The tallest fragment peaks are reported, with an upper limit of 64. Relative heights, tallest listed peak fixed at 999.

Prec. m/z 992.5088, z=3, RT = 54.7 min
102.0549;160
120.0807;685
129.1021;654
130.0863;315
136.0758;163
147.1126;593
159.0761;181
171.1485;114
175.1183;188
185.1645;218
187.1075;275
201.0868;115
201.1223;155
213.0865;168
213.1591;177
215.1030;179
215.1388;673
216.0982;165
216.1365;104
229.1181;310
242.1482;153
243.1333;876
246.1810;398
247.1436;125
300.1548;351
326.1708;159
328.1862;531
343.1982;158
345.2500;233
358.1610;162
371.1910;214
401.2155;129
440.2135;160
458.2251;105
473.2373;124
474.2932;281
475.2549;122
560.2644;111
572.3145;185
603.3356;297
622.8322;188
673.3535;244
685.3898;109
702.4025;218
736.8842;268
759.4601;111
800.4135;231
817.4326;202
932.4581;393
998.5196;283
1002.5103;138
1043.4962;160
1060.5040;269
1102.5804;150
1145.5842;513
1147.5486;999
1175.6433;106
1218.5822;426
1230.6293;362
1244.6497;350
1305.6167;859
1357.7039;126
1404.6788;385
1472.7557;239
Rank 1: no peptide assigned
Neutral mass: 2974.505 Da

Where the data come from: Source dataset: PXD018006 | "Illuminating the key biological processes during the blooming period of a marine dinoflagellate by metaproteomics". Organism: Prorocentrum donghaiense. Trypsin digestion, Strata-X C18 desalting, high-pH reversed-phase fractionation into 10 fractions, each analysed twice by nano-LC-MS/MS on a Q Exactive HF, data-dependent top-30 acquisition, label-free. Experimental condition: material: cells (field phytoplankton); setting: coastal sea, dinoflagellate bloom area; extract: tryptic peptides, high-pH reversed-phase fraction. The protease here was trypsin. Spectra were recorded on Q Exactive HF using HCD fragmentation.